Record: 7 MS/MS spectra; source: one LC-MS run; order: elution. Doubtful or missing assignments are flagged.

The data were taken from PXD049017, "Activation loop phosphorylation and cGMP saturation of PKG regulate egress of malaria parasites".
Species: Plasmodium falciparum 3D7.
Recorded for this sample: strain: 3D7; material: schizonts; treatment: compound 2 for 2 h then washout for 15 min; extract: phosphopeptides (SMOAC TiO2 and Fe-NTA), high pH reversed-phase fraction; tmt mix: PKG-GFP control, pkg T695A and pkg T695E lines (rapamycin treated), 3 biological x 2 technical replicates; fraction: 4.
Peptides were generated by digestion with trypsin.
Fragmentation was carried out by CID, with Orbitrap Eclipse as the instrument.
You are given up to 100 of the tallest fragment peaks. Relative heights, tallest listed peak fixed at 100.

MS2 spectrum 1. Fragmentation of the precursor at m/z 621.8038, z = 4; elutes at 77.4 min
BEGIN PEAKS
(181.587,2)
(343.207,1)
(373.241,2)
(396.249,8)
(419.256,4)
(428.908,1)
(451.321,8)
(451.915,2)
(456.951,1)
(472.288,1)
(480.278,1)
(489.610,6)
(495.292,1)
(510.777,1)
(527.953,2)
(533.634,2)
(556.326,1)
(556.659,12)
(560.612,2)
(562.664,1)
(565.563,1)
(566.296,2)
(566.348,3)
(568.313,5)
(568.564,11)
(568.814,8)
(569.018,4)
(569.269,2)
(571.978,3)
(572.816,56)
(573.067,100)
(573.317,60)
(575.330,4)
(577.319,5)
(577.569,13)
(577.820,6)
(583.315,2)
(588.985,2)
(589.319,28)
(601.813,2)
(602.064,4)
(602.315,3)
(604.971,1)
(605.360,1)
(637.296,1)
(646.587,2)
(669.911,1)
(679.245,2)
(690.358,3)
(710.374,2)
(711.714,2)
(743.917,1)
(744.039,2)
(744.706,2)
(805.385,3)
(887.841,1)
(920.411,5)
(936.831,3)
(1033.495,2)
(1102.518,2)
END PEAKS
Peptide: [TMTpro]-SHRK[TMTpro]S[Phospho]S[Phospho]IDDDLTWR
Certainty: 0.65
Lower-ranked matches: [TMTpro]-S[Phospho]HRK[TMTpro]SS[Phospho]IDDDLTWR - 0.15; [TMTpro]-S[Phospho]HRK[TMTpro]S[Phospho]SIDDDLTWR - 0.05
These differ only in where the modification sits.
Protein's organism: Plasmodium falciparum
Peak identities (first sequence): 920.41 -> y(7)+, 575.33 -> y(4)+, 805.39 -> y(6)+, 690.36 -> y(5)+, 560.61 -> b(8)+++, 1102.52 -> y(9)-H3PO4+, 1033.50 -> y(8)+, 373.24 -> b(4)+++, 343.21 -> b(3)++, 428.91 -> b(5)+++, 637.30 -> b(10)+++

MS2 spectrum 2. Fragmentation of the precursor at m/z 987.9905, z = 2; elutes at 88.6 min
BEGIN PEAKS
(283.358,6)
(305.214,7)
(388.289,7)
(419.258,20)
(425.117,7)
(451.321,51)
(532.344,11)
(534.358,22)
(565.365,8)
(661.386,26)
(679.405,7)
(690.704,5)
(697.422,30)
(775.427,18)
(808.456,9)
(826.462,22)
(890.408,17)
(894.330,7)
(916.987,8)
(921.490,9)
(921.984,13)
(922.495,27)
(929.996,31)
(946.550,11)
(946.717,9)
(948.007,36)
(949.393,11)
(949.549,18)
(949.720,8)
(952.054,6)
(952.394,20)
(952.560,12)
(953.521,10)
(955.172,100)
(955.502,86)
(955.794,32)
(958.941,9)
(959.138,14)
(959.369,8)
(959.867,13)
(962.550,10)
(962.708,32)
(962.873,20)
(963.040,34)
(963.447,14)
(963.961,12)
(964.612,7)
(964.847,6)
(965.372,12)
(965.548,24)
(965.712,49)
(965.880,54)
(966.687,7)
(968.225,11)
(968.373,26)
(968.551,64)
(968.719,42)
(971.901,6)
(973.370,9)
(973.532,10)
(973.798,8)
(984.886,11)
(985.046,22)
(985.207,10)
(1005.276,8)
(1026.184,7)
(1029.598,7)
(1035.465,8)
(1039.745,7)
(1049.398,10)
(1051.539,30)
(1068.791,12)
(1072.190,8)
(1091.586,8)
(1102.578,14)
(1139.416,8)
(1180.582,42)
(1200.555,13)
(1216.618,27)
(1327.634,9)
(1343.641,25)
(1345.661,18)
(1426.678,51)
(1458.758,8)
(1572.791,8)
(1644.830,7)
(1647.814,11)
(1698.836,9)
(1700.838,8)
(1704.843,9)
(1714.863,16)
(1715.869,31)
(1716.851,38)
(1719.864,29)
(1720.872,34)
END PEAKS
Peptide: [TMTpro]-NIENFEEYT[Phospho]K[TMTpro]
Certainty: 0.99
Protein's organism: Plasmodium falciparum
Residues whose order the peaks leave open: none
Peak identities: 955.50 -> y(5)-H3PO4+, 451.32 -> y(1)+, 1426.68 -> b(9)-H3PO4+, 1180.58 -> b(7)+, 1051.54 -> b(6)+, 697.42 -> y(3)-H3PO4+, 1216.62 -> y(7)-H3PO4+, 922.50 -> b(5)+, 661.39 -> b(3)+, 1343.64 -> b(8)+, 826.46 -> y(4)-H3PO4+, 534.36 -> y(2)-H3PO4+, 419.26 -> b(1)+, 775.43 -> b(4)+, 1345.66 -> y(8)-H3PO4+, 1102.58 -> y(6)-H3PO4+, 1200.56 -> y(6)+, 532.34 -> b(2)+, 1458.76 -> y(9)-H3PO4+, 1035.47 -> y(5)-H2O+, 305.21 -> tag ion

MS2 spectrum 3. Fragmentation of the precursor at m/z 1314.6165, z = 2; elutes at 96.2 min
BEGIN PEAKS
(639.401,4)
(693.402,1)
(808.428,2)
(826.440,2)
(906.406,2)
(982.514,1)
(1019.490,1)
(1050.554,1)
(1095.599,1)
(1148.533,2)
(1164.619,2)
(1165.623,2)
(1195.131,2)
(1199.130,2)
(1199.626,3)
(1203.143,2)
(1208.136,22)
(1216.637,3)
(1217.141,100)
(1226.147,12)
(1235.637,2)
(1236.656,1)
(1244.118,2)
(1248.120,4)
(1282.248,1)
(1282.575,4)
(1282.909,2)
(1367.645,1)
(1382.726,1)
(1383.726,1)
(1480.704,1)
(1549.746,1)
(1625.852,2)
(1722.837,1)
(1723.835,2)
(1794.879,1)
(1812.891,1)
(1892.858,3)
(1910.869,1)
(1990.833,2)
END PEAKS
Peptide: [TMTpro]-RYS[Phospho]DIEFAS[Phospho]LNNDSTK[TMTpro]
Certainty: 0.90
Protein's organism: Plasmodium falciparum
Residues whose order the peaks leave open: R1-D4, F7-S9, N11-D13, S14-K16
Peak identities: 639.40 -> y(3)+, 906.41 -> b(4)+, 808.43 -> b(4)-H3PO4+, 1723.84 -> y(12)+ 13C, 1148.53 -> b(6)+, 1165.62 -> y(8)-H3PO4+ 13C, 1164.62 -> y(8)-H3PO4+, 1383.73 -> y(10)-H3PO4+ 13C, 982.51 -> y(6)+, 1095.60 -> y(7)+, 1019.49 -> b(5)+, 1722.84 -> y(12)+, 1382.73 -> y(10)-H3PO4+, 1480.70 -> y(10)+, 1050.55 -> b(6)-H3PO4+, 693.40 -> b(3)-H3PO4+

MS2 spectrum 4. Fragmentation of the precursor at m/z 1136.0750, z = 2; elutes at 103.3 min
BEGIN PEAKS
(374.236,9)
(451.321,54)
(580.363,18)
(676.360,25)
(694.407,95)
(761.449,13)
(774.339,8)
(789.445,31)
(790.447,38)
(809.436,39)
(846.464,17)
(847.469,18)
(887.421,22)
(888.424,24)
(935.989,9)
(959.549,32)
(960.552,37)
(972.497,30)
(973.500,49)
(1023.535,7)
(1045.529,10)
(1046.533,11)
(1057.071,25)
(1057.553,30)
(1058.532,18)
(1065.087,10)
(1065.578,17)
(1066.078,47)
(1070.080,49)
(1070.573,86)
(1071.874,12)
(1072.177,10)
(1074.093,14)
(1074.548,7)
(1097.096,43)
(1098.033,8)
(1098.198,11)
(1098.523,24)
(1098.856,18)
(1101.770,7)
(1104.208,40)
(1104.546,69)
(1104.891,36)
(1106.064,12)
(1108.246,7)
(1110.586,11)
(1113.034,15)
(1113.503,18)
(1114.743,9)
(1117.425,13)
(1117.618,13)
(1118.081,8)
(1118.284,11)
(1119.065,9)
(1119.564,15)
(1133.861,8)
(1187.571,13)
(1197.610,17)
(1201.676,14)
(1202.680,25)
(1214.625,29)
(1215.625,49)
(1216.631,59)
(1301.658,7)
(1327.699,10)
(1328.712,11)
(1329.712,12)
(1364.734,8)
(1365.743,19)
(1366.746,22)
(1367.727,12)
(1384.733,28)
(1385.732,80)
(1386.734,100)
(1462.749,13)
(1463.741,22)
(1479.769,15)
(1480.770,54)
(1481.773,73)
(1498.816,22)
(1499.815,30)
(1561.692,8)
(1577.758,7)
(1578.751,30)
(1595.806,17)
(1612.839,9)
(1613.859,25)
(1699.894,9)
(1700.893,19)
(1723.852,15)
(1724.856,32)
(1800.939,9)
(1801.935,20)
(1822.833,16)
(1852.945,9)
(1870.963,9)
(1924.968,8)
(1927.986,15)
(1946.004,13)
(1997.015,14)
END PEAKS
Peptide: [TMTpro]-S[Phospho]TSNIGIELYDNEK[TMTpro]
Certainty: 0.75
Lower-ranked matches: [TMTpro]-STS[Phospho]NIGIELYDNEK[TMTpro] - 0.15; [TMTpro]-ST[Phospho]SNIGIELYDNEK[TMTpro] - 0.05
These differ only in where the modification sits.
Protein's organism: Plasmodium falciparum
Peak identities (first sequence): 694.41 -> y(3)+, 451.32 -> y(1)+, 809.44 -> y(4)+, 960.55 -> b(7)-H3PO4+ 13C, 959.55 -> b(7)-H3PO4+, 789.45 -> b(5)-H3PO4+, 972.50 -> y(5)+, 1214.63 -> y(7)+, 1384.73 -> y(9)+, 676.36 -> b(4)-H3PO4+, 888.42 -> b(5)+ 13C, 887.42 -> b(5)+, 580.36 -> y(2)+, 847.47 -> b(6)-H3PO4+ 13C, 1197.61 -> y(7)-NH3+, 846.46 -> b(6)-H3PO4+, 1479.77 -> b(11)-H3PO4+, 1201.68 -> b(9)-H3PO4+, 1329.71 -> y(8)+ 13C2, 1328.71 -> y(8)+ 13C, 1327.70 -> y(8)+, 774.34 -> b(4)+, 1364.73 -> b(10)-H3PO4+, 1577.76 -> b(11)+

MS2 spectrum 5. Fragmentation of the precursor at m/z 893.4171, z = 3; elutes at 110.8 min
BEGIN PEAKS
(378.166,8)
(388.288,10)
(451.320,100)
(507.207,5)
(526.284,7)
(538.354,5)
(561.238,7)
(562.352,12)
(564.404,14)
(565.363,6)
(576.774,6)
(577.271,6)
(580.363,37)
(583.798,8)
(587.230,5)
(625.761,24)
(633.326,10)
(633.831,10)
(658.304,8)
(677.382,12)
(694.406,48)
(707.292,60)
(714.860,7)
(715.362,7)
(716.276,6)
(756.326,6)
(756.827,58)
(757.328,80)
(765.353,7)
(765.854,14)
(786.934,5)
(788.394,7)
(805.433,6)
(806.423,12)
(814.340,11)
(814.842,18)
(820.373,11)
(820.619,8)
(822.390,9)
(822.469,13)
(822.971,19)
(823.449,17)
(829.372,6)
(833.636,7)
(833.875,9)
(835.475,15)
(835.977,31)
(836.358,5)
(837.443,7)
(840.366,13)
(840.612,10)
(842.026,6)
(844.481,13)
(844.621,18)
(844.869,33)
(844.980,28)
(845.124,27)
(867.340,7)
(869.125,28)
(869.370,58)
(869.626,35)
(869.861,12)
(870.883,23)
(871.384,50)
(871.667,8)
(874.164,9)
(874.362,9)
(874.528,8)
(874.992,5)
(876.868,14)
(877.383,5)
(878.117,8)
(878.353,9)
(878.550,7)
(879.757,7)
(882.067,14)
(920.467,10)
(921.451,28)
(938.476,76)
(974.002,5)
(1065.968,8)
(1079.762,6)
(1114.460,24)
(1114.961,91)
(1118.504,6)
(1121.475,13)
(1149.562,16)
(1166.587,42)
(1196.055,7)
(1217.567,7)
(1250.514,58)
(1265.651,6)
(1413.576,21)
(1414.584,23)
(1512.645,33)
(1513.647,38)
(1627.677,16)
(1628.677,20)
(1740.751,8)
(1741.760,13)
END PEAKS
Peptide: [TMTpro]-DLES[Phospho]EYEYVDIDENEK[TMTpro]
Certainty: 0.75
Lower-ranked matches: [TMTpro]-DLESEY[Phospho]EYVDIDENEK[TMTpro] - 0.25
These differ only in where the modification sits.
Protein's organism: Plasmodium falciparum
Peak identities (first sequence): 451.32 -> y(1)+, 938.48 -> y(5)+, 1250.51 -> b(7)+, 694.41 -> y(3)+, 1166.59 -> y(7)+, 1513.65 -> b(9)+ 13C, 580.36 -> y(2)+, 1512.65 -> b(9)+, 921.45 -> y(5)-NH3+, 1414.58 -> b(8)+ 13C, 1413.58 -> b(8)+, 1628.68 -> b(10)+ 13C, 823.45 -> y(4)+, 1149.56 -> y(7)-NH3+, 1627.68 -> b(10)+, 1121.48 -> b(6)+, 1741.76 -> b(11)+ 13C, 562.35 -> y(2)-H2O+, 806.42 -> y(4)-NH3+, 677.38 -> y(3)-NH3+, 920.47 -> y(5)-H2O+, 633.83 -> y(8)++ 13C, 633.33 -> y(8)++, 378.17 -> internal-YVD, 1740.75 -> b(11)+, 583.80 -> y(7)++, 715.36 -> y(9)++ 13C, 526.28 -> y(6)++, 714.86 -> y(9)++, 1265.65 -> y(8)+, 805.43 -> y(4)-H2O+, 829.37 -> b(4)+, 507.21 -> internal-EYVD

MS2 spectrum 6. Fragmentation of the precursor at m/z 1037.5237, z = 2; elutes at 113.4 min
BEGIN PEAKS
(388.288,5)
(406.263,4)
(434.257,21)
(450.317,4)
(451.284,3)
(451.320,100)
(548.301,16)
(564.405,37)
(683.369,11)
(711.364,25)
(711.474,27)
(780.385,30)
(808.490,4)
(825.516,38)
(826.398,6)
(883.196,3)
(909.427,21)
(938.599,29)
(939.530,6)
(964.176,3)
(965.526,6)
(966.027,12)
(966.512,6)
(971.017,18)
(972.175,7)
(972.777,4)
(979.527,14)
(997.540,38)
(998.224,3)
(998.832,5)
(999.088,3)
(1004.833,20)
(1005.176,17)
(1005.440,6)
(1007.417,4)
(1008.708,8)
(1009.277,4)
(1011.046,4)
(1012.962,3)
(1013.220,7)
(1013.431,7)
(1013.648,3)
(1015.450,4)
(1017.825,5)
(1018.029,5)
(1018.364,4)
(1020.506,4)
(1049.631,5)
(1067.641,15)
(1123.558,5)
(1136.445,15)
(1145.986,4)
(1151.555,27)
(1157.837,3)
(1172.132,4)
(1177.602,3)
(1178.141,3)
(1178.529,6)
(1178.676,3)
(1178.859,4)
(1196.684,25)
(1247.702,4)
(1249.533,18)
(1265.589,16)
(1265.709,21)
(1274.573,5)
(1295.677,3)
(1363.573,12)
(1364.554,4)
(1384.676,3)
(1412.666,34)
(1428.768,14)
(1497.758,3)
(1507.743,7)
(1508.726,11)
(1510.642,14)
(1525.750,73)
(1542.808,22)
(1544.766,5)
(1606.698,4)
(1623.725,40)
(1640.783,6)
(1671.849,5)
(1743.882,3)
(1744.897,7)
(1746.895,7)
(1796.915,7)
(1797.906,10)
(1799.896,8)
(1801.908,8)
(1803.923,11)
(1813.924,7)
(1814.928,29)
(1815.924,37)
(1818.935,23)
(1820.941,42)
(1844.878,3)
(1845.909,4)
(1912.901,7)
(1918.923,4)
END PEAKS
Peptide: [TMTpro]-ENYS[Phospho]EELNFIK[TMTpro]
Certainty: 0.99
Protein's organism: Plasmodium falciparum
Residues whose order the peaks leave open: none
Peak identities: 451.32 -> y(1)+, 1525.75 -> b(10)-H3PO4+, 1623.73 -> b(10)+, 825.52 -> y(4)+, 564.41 -> y(2)+, 1412.67 -> b(9)-H3PO4+, 780.39 -> b(4)-H3PO4+, 938.60 -> y(5)+, 1151.56 -> b(7)-H3PO4+, 711.47 -> y(3)+, 711.36 -> b(3)+, 1196.68 -> y(7)+, 1542.81 -> y(10)-H3PO4+, 909.43 -> b(5)-H3PO4+, 1265.71 -> y(8)-H3PO4+, 434.26 -> b(1)+, 1249.53 -> b(7)+, 548.30 -> b(2)+, 1265.59 -> b(8)-H3PO4+, 1067.64 -> y(6)+, 1136.45 -> b(6)+, 1428.77 -> y(9)-H3PO4+, 1510.64 -> b(9)+, 1363.57 -> b(8)+, 1508.73 -> y(9)-H2O+, 683.37 -> a(3)+, 1640.78 -> y(10)+, 1049.63 -> y(6)-H2O+, 808.49 -> y(4)-NH3+, 406.26 -> a(1)+, 1606.70 -> b(10)-NH3+, 1178.68 -> y(7)-H2O+

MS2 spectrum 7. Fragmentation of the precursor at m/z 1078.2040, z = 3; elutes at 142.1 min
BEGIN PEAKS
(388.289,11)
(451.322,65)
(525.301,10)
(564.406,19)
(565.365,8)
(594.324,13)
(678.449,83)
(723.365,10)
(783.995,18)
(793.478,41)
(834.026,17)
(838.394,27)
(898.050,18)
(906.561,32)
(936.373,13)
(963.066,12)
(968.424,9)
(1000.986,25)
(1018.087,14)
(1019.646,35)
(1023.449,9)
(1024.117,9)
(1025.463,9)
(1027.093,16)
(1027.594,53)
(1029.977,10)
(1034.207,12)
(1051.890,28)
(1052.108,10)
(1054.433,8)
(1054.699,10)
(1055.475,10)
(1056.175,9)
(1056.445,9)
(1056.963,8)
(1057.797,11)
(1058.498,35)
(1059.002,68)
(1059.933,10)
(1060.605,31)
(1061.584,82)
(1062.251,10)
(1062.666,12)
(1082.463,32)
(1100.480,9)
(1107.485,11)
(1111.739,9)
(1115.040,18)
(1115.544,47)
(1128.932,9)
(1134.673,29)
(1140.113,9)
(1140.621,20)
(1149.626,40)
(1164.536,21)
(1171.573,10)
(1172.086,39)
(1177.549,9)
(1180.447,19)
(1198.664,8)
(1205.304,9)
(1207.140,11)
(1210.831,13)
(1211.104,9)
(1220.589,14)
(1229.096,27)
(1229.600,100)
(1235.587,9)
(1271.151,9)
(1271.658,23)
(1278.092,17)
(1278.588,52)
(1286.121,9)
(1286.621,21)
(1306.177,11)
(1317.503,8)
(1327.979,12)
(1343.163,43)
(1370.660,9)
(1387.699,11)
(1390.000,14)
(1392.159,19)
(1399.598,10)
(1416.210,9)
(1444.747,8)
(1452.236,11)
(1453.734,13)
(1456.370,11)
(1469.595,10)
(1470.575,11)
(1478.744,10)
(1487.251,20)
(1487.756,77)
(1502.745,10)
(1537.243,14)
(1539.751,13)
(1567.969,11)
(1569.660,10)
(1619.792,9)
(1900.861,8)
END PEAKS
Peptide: [TMTpro]-GYS[Phospho]EDEDEEEVK[TMTpro]DIIDNLK[TMTpro]
Certainty: 0.99
Protein's organism: Plasmodium falciparum
Residues whose order the peaks leave open: G1-Y2, E4-D5, E6-D7, E10-V11
Peak identities: 678.45 -> y(3)+, 1059.00 -> b(13)-H3PO4++ 13C, 451.32 -> y(1)+, 1115.54 -> b(14)-H3PO4++ 13C, 793.48 -> y(4)+, 1019.65 -> y(6)+, 1058.50 -> b(13)-H3PO4++, 906.56 -> y(5)+, 1082.46 -> b(7)-H3PO4+, 1134.67 -> y(7)+, 838.39 -> b(5)-H3PO4+, 1229.10 -> b(16)-H3PO4++, 1000.99 -> b(12)-H3PO4++, 1271.66 -> y(16)++ 13C, 1286.62 -> b(17)-H3PO4++ 13C, 1140.62 -> y(14)-NH3++, 564.41 -> y(2)+, 1180.45 -> b(7)+, 1115.04 -> b(14)-H3PO4++, 898.05 -> y(10)++, 784.00 -> y(8)++, 1278.09 -> b(16)++, 1027.09 -> y(12)++, 1018.09 -> y(12)-H2O++, 936.37 -> b(5)+, 594.32 -> b(3)-H3PO4+, 1107.49 -> b(13)++, 525.30 -> b(2)+, 723.37 -> b(4)-H3PO4+, 1469.60 -> b(10)-H3PO4+, 1140.11 -> y(14)-H2O++, 1286.12 -> b(17)-H3PO4++, 1271.15 -> y(16)++